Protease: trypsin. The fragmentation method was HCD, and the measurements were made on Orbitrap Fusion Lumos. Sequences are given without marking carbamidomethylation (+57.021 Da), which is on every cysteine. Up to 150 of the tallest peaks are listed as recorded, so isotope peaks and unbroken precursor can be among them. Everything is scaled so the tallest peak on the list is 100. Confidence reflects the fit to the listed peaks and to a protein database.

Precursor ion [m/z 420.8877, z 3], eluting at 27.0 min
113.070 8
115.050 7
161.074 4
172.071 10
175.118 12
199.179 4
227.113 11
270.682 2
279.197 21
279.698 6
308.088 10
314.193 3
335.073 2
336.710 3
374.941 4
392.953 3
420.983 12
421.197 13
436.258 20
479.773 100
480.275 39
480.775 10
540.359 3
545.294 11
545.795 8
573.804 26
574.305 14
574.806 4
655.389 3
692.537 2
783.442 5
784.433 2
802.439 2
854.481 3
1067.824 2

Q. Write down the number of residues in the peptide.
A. 12 residues in total.

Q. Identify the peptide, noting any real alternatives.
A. GGGMSAQDLLRR
Posterior probability: 99%
Also possible: none

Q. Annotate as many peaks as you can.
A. 479.773 y8²⁺, 480.275 y8²⁺ 13C, 573.804 y10²⁺, 279.197 y4²⁺, 436.258 y7²⁺, 574.305 y10²⁺ 13C, 175.118 y1, 545.294 y9²⁺, 172.071 b3, 480.775 y8²⁺ 13C2, 545.795 y9²⁺ 13C, 115.050 b2, 279.698 y4²⁺ 13C, 783.442 y6-NH3, 574.806 y10²⁺ 13C2, 540.359 y4-NH3, 336.710 y5²⁺, 314.193 y2-NH3, 655.389 y5-NH3, 854.481 y7-NH3, 270.682 y4-NH3²⁺

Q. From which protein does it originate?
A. Trehalose monomycolate exporter MmpL3 (mmpL3, A0QP27), residues 998 to 1009.